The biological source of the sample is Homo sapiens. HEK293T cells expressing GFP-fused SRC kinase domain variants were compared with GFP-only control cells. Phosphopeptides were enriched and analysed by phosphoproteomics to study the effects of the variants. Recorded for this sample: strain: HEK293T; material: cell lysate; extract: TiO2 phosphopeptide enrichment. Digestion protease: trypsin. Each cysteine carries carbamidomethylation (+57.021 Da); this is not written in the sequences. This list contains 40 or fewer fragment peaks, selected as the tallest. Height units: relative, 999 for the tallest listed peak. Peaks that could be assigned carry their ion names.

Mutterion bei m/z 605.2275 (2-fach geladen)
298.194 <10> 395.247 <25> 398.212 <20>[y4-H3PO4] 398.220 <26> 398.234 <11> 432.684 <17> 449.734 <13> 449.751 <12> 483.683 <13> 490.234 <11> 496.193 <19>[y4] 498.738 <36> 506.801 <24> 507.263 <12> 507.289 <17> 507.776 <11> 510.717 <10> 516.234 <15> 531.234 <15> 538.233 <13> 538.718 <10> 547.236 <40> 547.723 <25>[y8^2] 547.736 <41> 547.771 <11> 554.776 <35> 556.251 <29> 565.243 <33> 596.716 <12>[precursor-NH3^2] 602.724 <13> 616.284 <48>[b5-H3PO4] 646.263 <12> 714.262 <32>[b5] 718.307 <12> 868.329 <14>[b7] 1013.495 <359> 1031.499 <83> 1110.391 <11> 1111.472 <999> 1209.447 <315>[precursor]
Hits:
#1 DFNRT(ph)PGS(ph)R 90%
Molecular formula: C43H70N16O21P2 | Calculated monoisotopic mass: 1208.4377 Da | Intensity explained: 20% | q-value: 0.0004 | Taxon: Homo sapiens | Neutral mass: 1208.440 Da